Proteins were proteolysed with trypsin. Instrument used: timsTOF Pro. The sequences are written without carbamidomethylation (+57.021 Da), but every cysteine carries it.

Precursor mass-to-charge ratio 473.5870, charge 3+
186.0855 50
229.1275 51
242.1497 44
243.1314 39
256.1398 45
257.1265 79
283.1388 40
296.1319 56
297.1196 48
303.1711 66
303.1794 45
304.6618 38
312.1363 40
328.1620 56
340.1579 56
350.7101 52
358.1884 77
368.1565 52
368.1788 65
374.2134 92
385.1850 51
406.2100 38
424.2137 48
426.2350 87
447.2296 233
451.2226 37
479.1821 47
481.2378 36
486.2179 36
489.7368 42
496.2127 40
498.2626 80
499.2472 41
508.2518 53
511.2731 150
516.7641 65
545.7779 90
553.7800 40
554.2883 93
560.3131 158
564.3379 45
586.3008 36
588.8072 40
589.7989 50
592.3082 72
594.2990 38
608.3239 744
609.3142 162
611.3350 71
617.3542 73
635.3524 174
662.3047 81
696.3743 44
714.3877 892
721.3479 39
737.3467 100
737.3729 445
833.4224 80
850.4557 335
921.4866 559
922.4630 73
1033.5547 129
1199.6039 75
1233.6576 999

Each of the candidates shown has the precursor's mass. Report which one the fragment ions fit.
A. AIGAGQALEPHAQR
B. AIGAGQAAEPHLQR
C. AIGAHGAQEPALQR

Answer: A

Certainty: secure, 99%
Peak assignments: int GAG = 186.09, b3 = 242.15, y4^2 = 256.14, y2 = 303.18, y5^2 = 304.66, int AGQA = 328.16, y3 = 374.21, b6-NH3 = 481.24, b6 = 498.26, y4 = 511.27, y9-NH3^2 = 516.76, y10^2 = 553.78, y5 = 608.32, y12-NH3^2 = 609.31, y6 = 737.37, y7-NH3 = 833.42, y7 = 850.46, y8 = 921.49